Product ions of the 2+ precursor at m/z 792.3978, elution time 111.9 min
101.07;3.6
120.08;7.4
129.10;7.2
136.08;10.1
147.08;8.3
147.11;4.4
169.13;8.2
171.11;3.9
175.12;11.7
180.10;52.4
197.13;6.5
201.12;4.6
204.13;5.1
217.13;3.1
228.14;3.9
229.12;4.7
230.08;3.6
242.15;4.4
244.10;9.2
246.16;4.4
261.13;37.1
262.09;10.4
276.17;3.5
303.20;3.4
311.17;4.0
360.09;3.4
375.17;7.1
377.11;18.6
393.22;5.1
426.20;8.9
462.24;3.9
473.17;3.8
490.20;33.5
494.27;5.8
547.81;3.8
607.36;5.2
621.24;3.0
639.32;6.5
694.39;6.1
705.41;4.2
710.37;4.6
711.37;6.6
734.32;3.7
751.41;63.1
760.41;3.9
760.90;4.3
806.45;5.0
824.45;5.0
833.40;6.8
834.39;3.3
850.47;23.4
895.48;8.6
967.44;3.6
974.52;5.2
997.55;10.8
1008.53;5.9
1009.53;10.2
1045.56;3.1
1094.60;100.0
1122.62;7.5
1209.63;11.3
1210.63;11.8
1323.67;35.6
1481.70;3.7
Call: IM(ox)NDPFVGSLTFAR
ID confidence: 99%
Modified residues: oxidation on M2
Molecular formula: C71H110N18O21S
Precursor error: -0.2 ppm
Explained intensity: 66%
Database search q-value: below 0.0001
Order not shown by the fragments: I1-M2
Matched peaks:
101.07;3.6 "?"
120.08;7.4 "imm F"
129.10;7.2 "?"
136.08;10.1 "?"
147.08;8.3 "?"
147.11;4.4 "?"
169.13;8.2 "?"
171.11;3.9 "?"
175.12;11.7 "y1"
180.10;52.4 "?"
197.13;6.5 "b2-CH4SO"
201.12;4.6 "int. SL"
204.13;5.1 "?"
217.13;3.1 "?"
228.14;3.9 "?"
229.12;4.7 "?"
230.08;3.6 "int. ND"
242.15;4.4 "?"
244.10;9.2 "?"
246.16;4.4 "y2"
261.13;37.1 "b2"
262.09;10.4 "int. M(ox)N"
276.17;3.5 "?"
303.20;3.4 "?"
311.17;4.0 "b3-CH4SO"
360.09;3.4 "?"
375.17;7.1 "b3"
377.11;18.6 "int. M(ox)ND"
393.22;5.1 "y3"
426.20;8.9 "b4-CH4SO"
462.24;3.9 "?"
473.17;3.8 "b4-NH3"
490.20;33.5 "b4"
494.27;5.8 "y4"
547.81;3.8 "y10(2+)"
607.36;5.2 "y5"
621.24;3.0 "?"
639.32;6.5 "?"
694.39;6.1 "y6"
705.41;4.2 "?"
710.37;4.6 "?"
711.37;6.6 "?"
734.32;3.7 "b6"
751.41;63.1 "y7"
760.41;3.9 "?"
760.90;4.3 "?"
806.45;5.0 "?"
824.45;5.0 "?"
833.40;6.8 "b7"
834.39;3.3 "?"
850.47;23.4 "y8"
895.48;8.6 "?"
967.44;3.6 "?"
974.52;5.2 "?"
997.55;10.8 "y9"
1008.53;5.9 "?"
1009.53;10.2 "?"
1045.56;3.1 "?"
1094.60;100.0 "y10"
1122.62;7.5 "?"
1209.63;11.3 "y11"
1210.63;11.8 "y11 M+1"
1323.67;35.6 "y12"
1481.70;3.7 "?"

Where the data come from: Enzymatic digestion was performed using trypsin. Mass spectrometer Orbitrap Exploris 480, fragmentation HCD.